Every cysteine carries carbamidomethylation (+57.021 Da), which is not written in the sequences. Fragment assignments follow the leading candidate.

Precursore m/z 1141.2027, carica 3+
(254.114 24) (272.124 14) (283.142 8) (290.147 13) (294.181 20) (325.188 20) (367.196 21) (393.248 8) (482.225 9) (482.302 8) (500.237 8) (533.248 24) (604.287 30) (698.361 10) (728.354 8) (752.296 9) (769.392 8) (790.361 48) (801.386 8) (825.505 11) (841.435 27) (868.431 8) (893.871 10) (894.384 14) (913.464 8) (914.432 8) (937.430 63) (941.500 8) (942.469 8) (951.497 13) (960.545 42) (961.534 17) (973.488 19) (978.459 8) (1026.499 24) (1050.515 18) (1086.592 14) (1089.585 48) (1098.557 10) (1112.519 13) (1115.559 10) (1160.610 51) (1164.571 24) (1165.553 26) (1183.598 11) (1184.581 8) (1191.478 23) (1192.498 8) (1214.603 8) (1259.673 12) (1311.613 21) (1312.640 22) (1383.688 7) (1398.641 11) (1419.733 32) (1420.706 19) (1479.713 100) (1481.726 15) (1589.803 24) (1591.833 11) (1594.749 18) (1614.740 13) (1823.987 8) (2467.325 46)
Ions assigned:
1191.478: y10
893.871: y15(2+)
1112.519: y19(2+)
272.124: b3
728.354: b7
841.435: b8
254.114: b3-H2O
367.196: b4-H2O
Putative peptide: [+42.0106]-AASISQQLEDLLNPLPHFVDPEDDQDEDTK [60%]

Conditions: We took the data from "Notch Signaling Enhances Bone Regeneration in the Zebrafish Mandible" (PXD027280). Derived from Danio rerio. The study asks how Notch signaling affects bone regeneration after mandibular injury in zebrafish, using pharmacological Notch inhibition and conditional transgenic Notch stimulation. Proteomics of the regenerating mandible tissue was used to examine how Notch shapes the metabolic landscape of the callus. Conditions of this sample: material: regenerating mandible tissue. Protease used: trypsin. Instrument for these spectra: Q Exactive HF. Charge deconvolution was applied to those fragments whose charge was readable.